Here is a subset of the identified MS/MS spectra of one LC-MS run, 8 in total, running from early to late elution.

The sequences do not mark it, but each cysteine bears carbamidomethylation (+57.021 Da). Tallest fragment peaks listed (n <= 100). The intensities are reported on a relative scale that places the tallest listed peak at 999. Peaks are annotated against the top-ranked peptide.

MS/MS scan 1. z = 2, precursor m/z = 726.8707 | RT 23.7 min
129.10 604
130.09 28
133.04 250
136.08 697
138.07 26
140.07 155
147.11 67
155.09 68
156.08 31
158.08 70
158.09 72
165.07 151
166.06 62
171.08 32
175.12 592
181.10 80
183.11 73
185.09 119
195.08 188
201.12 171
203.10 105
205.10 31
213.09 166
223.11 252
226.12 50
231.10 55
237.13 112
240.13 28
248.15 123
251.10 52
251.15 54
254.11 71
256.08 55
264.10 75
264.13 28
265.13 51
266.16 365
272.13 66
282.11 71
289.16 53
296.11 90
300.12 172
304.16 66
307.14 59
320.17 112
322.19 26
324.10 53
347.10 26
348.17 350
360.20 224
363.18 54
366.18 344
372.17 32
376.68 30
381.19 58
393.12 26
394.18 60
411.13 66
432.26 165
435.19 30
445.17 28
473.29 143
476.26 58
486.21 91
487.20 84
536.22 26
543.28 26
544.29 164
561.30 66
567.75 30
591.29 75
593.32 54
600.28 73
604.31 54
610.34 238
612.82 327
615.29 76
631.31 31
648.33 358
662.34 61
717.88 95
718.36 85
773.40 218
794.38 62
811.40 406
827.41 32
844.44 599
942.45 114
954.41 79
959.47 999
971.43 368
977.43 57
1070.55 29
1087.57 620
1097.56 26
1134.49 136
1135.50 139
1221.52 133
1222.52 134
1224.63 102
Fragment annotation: y1 175.12 | y2 289.16 | y3 360.20 | y4 473.29 | y5 610.34 | y6 773.40 | y7 844.44 | y8 959.47 | y9 1087.57 | y9^2 544.29 | y10 1224.63 | y10^2 612.82 | b3 366.18 | y1-NH3 158.09 | y2-NH3 272.13 | y5-NH3 593.32 | y7-NH3 827.41 | y8-NH3 942.45 | b3-H2O 348.17 | b4-H2O 476.26 | b5-H2O 591.29 | b11-NH3^2 631.31 | a2 201.12 | parent-NH3^2 718.36 | int. VH 237.13 | int. HI 251.15 | int. HK 266.16 | int. HIA 322.19 | int. AYH 372.17 | int. HKD 381.19 | int. DAYH 487.20 | imm. Y 136.08
Proposed peptides:
1. EVHKDAYHIANR (prob. 99%)

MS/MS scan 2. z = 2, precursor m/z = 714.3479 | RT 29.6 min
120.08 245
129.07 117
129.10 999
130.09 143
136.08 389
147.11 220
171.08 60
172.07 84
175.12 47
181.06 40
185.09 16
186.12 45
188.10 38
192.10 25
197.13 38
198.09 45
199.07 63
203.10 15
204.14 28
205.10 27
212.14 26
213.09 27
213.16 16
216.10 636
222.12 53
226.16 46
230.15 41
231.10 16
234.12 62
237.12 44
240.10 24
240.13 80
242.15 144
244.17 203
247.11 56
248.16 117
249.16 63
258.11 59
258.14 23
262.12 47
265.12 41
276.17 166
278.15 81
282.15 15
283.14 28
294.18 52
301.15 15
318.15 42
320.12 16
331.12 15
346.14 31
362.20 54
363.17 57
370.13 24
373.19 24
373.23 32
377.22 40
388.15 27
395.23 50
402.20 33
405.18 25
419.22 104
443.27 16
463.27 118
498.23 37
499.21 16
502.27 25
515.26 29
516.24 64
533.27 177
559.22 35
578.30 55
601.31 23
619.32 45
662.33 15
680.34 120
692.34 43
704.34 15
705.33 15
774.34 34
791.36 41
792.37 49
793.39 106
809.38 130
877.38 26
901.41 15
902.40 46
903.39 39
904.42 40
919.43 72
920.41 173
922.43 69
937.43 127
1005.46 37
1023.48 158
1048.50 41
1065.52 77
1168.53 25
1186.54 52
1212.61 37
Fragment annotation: y1 147.11 | y2 248.16 | y3 362.20 | y4 419.22 | y5 533.27 | y6 680.34 | y7 809.38 | y8 937.43 | y9 1065.52 | y10 1212.61 | b2 216.10 | b3 363.17 | b5 619.32 | y1-H2O 129.10 | y1-NH3 130.09 | y2-H2O 230.15 | y4-NH3 402.20 | y5-H2O 515.26 | y5-NH3 516.24 | y6-H2O 662.33 | y7-H2O 791.36 | y8-H2O 919.43 | y8-NH3 920.41 | b2-H2O 198.09 | b2-NH3 199.07 | b3-NH3 346.14 | b5-H2O 601.31 | a2 188.10 | int. QEF 405.18 | imm. F 120.08
Proposed peptides:
1. TNFKQEFNGNTK (prob. 99%)

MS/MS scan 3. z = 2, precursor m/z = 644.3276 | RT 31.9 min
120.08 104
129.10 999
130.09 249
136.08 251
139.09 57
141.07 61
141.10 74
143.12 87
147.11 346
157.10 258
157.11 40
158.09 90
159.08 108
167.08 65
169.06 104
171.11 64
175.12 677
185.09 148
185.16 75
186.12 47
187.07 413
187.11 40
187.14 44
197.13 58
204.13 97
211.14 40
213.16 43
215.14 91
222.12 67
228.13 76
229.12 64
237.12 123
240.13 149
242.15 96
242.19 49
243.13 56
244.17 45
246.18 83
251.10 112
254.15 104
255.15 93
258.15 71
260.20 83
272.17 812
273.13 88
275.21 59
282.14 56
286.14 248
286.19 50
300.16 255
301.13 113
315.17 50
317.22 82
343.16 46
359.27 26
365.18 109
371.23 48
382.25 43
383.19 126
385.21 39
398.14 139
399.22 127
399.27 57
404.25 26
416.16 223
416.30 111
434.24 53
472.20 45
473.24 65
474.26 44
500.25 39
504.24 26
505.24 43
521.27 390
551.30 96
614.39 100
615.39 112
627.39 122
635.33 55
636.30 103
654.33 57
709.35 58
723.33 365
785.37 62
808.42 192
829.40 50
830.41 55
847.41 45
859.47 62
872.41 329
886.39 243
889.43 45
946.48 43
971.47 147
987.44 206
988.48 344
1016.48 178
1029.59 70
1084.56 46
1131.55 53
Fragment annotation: y1 175.12 | y2 272.17 | y7 889.43 | y9^2 551.30 | b2 187.07 | b3 300.16 | b4 399.22 | b9 1016.48 | y1-H2O 157.11 | y1-NH3 158.09 | y2-NH3 255.15 | y5-NH3 654.33 | y6-NH3 785.37 | y7-NH3 872.41 | y8-NH3 971.47 | y9-NH3 1084.56 | b2-H2O 169.06 | b3-H2O 282.14 | a2 159.08 | a4 371.23 | parent-H2O^2 635.33
Proposed peptides:
1. GEIVSMNREPR (prob. 98%)

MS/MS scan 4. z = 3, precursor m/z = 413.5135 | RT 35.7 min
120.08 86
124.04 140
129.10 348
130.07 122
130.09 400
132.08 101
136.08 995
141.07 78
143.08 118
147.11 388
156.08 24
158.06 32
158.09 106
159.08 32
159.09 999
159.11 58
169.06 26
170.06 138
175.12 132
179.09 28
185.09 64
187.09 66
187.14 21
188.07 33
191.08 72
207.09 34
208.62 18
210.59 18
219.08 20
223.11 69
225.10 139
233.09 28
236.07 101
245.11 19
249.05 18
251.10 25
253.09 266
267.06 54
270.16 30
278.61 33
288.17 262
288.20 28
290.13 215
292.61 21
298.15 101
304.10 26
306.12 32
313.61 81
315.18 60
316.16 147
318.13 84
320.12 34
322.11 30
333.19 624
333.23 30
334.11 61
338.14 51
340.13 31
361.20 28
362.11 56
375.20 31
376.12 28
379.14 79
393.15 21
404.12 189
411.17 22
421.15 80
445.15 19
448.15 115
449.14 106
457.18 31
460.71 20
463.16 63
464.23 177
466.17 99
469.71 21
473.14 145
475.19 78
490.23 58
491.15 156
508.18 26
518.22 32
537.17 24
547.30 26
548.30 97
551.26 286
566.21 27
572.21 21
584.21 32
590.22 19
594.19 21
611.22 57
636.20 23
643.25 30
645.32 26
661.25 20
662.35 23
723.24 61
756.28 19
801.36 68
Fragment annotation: y1 147.11 | y2 333.19 | y3 464.23 | y4 551.26 | y6 801.36 | y7^2 469.71 | y1-H2O 129.10 | y1-NH3 130.09 | y2-H2O 315.18 | y2-NH3 316.16 | y7-H2O^2 460.71 | y8-H2O^2 518.22 | b2-NH3 169.06 | b4-NH3 421.15 | b4-H2O^2 210.59 | b5-NH3 508.18 | a2 158.09 | int. SM-CO 191.08 | int. HS-H2O 207.09 | int. SM 219.08 | int. SY-CO 223.11 | int. HS 225.10 | int. SY-H2O 233.09 | int. SY 251.10 | int. DH 253.09 | int. MW-CO 290.13 | int. MW 318.13 | int. SYS-H2O 320.12 | int. SYS 338.14 | int. HSYS 475.19 | imm. Y 136.08 | imm. W 159.09
Proposed peptides:
1. NADHSYSMWK (prob. 99%)

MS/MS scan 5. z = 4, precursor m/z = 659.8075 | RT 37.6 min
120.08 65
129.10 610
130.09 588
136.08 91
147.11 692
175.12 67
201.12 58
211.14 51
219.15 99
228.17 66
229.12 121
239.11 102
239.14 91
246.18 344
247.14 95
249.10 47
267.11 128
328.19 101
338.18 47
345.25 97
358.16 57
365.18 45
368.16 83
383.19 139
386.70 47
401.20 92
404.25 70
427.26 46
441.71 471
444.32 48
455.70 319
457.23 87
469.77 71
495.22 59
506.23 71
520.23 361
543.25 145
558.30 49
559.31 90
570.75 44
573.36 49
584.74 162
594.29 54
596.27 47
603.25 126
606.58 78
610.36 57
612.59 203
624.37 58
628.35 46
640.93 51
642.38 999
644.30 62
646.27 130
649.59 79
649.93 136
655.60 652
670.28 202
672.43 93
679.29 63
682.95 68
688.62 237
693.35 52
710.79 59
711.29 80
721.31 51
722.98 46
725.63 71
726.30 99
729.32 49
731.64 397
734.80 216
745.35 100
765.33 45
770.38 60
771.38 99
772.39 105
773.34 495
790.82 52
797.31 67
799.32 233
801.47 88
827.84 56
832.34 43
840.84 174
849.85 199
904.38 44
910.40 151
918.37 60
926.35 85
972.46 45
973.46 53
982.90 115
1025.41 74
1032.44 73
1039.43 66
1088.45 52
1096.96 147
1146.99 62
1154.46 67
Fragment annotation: y1 147.11 | y2 246.18 | y3 345.25 | y4 444.32 | y5 573.36 | y6 672.43 | y7 801.47 | y8^2 469.77 | b5 543.25 | b6 644.30 | b7 773.34 | b8 910.40 | b8^2 455.70 | b9^2 520.23 | b10^2 584.74 | b12^2 670.28 | b13^2 734.80 | b14^2 799.32 | b15^2 849.85 | b16^2 918.37 | b16^3 612.59 | b17^2 982.90 | b17^3 655.60 | b18^3 688.62 | b19^3 731.64 | y1-NH3 130.09 | y2-H2O 228.17 | b15-H2O^2 840.84 | b19-NH3^2 1088.45 | a2 129.10 | a7 745.35 | int. EV-CO 201.12 | int. EV 229.12 | int. TH 239.11 | int. EH-H2O 249.10 | int. EH 267.11 | int. VEV 328.19 | int. EVE 358.16 | int. TEH 368.16 | int. VEVV 427.26 | int. EVEV 457.23 | int. HEVE 495.22
Proposed peptides:
1. VGDRDTEHEEGNEETHEVEVVVK (prob. 99%)

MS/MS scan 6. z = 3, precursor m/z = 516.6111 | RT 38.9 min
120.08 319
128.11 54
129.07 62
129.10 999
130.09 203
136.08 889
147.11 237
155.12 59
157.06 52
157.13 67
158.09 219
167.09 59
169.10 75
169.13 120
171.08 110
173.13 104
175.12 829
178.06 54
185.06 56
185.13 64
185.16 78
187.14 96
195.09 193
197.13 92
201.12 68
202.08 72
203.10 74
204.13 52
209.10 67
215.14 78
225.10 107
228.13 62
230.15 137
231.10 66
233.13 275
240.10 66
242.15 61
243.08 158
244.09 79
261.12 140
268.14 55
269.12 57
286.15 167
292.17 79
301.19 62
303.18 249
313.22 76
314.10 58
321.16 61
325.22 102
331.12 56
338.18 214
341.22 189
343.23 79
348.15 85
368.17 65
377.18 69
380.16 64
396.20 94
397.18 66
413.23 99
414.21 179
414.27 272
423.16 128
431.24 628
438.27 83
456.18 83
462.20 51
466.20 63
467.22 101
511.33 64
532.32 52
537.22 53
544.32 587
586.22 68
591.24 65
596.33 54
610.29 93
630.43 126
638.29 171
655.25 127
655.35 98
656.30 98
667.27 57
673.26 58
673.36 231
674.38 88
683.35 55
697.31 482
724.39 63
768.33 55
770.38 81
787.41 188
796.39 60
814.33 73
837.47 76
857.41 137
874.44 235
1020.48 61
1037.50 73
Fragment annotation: y1 175.12 | y2 303.18 | y3 431.24 | y4 544.32 | y5 673.36 | y6 787.41 | y7 874.44 | y8 1037.50 | b2 230.15 | b3 343.23 | b4 414.27 | b5 511.33 | y1-NH3 158.09 | y2-NH3 286.15 | y3-H2O 413.23 | y3-NH3 414.21 | y5-H2O 655.35 | y6-NH3 770.38 | y7-NH3 857.41 | y8-NH3 1020.48 | b3-H2O 325.22 | int. KLA 313.22 | int. SNE 331.12 | int. PYS 348.15 | int. PYSN 462.20 | int. PYSNE 591.24 | imm. Y 136.08
Proposed peptides:
1. TKLAPYSNELQQR (prob. 99%)

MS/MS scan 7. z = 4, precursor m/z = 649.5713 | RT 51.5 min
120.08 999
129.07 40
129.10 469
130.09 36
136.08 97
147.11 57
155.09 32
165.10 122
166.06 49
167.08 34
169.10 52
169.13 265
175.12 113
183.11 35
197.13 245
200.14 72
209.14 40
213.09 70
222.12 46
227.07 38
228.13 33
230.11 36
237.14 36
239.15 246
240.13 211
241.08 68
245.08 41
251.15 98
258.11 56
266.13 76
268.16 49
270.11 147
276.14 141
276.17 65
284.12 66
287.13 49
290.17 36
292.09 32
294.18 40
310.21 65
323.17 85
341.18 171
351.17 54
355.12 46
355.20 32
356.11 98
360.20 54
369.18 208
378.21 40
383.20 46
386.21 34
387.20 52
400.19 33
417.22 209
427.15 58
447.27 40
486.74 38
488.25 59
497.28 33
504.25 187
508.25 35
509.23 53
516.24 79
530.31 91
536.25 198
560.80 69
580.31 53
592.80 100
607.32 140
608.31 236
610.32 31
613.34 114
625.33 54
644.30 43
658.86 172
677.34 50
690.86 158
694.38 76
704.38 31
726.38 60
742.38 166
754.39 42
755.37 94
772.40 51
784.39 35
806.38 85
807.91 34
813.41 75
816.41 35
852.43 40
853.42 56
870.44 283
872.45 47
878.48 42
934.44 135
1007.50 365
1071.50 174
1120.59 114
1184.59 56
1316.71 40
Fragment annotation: y1 175.12 | y3 360.20 | y4 417.22 | y5 530.31 | y6 677.34 | y7 806.38 | y8 934.44 | y9 1071.50 | y9^2 536.25 | y10 1184.59 | y10^2 592.80 | y12^2 690.86 | y13^2 726.38 | b6 625.33 | b7 772.40 | y4-NH3 400.19 | y6-CH4SO 613.34 | y7-CH4SO 742.38 | y8-CH4SO 870.44 | y9-CH4SO 1007.50 | y9-CH4SO^2 504.25 | y10-CH4SO 1120.59 | y10-CH4SO^2 560.80 | y12-CH4SO 1316.71 | y12-CH4SO^2 658.86 | y13-CH4SO^2 694.38 | b2-H2O 239.15 | b2-NH3 240.13 | b2-H2O^2 120.08 | b3-NH3^2 169.10 | b5-H2O 508.25 | b5-NH3 509.23 | b6-H2O 607.32 | b6-NH3 608.31 | b7-H2O 754.39 | b7-NH3 755.37 | int. IGG 228.13 | int. APV 268.16 | int. PDG 270.11 | int. DAP 284.12 | int. PVI 310.21 | int. KPD 341.18 | int. PDGV 369.18 | int. PVIH 447.27 | int. PDGVF 516.24 | int. PDGVFQ 644.30 | int. PVIHQE 704.38
Proposed peptides:
1. QKPDGVFQEDAPVIHQEM[Oxidation]IGGQR (prob. 99%)

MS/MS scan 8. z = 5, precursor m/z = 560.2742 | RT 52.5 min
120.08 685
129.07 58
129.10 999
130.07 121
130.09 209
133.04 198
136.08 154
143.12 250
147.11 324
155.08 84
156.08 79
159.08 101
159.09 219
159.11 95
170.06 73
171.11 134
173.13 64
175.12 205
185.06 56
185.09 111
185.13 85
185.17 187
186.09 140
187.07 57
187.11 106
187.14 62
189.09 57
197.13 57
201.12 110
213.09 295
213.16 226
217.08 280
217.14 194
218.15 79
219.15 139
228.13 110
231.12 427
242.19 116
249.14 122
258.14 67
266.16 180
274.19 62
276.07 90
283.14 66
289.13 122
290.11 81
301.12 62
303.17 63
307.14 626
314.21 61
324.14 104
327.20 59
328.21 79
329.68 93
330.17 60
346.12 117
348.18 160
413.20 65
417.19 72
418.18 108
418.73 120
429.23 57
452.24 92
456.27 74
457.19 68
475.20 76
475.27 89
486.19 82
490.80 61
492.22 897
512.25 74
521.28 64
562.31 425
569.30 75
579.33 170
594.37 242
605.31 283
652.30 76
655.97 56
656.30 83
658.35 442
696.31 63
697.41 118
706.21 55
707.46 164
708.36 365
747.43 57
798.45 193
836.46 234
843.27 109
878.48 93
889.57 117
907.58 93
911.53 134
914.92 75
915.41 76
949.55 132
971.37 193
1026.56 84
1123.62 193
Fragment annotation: y1 147.11 | y2 307.14 | y4 492.22 | y5 605.31 | b2 266.16 | b3 452.24 | b5 696.31 | b7 971.37 | b7^2 486.19 | y1-H2O 129.10 | y1-NH3 130.09 | y2-H2O 289.13 | y2-NH3 290.11 | y3-H2O 417.19 | y3-NH3 418.18 | y4-NH3 475.20 | b2-NH3 249.14 | int. GQC 346.12 | int. PSLD 413.20 | imm. C(cam) 133.04 | imm. W 159.09
Proposed peptides:
1. KHWEDCDPDLTKRPSLDVIGQCK (prob. 90%)

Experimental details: enzyme=trypsin. MS instrument: Q Exactive.